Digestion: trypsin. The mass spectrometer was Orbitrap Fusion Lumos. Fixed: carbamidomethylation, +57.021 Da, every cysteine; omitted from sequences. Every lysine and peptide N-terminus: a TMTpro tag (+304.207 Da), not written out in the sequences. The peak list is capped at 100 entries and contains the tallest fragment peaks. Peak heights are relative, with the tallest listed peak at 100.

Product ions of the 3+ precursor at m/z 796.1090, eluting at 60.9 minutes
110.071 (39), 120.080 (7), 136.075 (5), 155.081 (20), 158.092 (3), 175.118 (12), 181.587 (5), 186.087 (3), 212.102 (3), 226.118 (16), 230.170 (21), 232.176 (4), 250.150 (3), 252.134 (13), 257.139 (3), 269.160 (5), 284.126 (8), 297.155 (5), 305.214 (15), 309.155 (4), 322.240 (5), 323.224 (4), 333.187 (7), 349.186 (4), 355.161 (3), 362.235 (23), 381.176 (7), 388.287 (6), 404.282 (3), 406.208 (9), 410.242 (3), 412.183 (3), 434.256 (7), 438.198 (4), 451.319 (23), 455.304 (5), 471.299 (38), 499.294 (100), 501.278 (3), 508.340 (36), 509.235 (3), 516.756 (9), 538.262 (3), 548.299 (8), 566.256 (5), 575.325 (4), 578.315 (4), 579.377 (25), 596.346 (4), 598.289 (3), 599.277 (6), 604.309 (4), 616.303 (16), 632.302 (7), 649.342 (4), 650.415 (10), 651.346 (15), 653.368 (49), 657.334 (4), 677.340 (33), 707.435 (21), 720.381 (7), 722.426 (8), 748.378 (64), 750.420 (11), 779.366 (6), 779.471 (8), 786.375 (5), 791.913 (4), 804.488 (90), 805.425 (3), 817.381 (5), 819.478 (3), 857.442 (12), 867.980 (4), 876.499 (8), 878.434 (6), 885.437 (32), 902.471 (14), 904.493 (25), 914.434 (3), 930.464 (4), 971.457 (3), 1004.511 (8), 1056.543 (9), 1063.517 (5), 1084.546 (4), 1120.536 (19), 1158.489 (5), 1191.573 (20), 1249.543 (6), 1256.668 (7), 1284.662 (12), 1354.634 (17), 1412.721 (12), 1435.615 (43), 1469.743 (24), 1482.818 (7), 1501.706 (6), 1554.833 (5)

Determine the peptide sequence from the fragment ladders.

The uncharged mass of the precursor at m/z 796.1090 (3+) is 2385.305 Da.

Reading from the C-terminal end, the y series starts at water plus a proton (19.018):
y1 451.319: +432.301 = K(+304.21)
y2 508.340: +57.021 = G
y3 579.377: +71.037 = A
y4 650.415: +71.038 = A
y5 707.435: +57.020 = G
y6 804.488: +97.053 = P
y 1482.818: +678.330 = a stretch of undetermined residues
From the final y ion to the whole peptide (MH+): 903.49 = a stretch of undetermined residues

b-ion series, N-terminus onward, starting at 1.007 (a proton):
b1 362.235: +361.228 = G with the terminal +304.21
b2 499.294: +137.059 = H
b3 596.346: +97.052 = P
b4 653.368: +57.022 = G
b5 750.420: +97.052 = P
b7 904.493: +154.073 = a gap that could be G + P
b 1284.662: +380.169 = a stretch of undetermined residues
b 1412.721: +128.059 = Q
b 1469.743: +57.022 = G

Between the cleavages of b 1469.743 and y 804.488, by the precursor mass: 113.09 = L/I

Together the steps give GHPGP{154.073}{380.169}QGLPGAAGK, with each open stretch written as its mass. L stands for leucine or isoleucine, which have the same mass.

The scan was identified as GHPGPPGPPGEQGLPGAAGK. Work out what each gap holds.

The gap of 154.073 is PG, calculated 154.074.
The gap of 380.169 is PPGE, calculated 380.170.
Whole peptide: calculated 2385.305 Da, measured 2385.305.

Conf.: 0.99
Explained peaks:
mz,ion
110.071,immonium H
155.081,internal PG
158.092,internal QG-CO
186.087,internal QG
226.118,internal PGA
250.150,b2++
252.134,internal PGP
284.126,internal PGE
297.155,internal PGAA
305.214,whole tag
309.155,internal GPPG
349.186,internal PGPP
362.235,b1
381.176,internal PPGE
406.208,internal PGPPG
412.183,internal PGEQ
451.319,y1
471.299,a2
499.294,b2
501.278,b8++
508.340,y2
509.235,internal PPGEQ
566.256,internal PPGEQG
578.315,b10++
579.377,y3
596.346,b3
650.415,y4
653.368,b4
707.435,y5
722.426,a5
750.420,b5
791.913,b14++
804.488,y6
876.499,a7
904.493,b7
1256.668,a11
1284.662,b11
1412.721,b12
1469.743,b13
1482.818,y13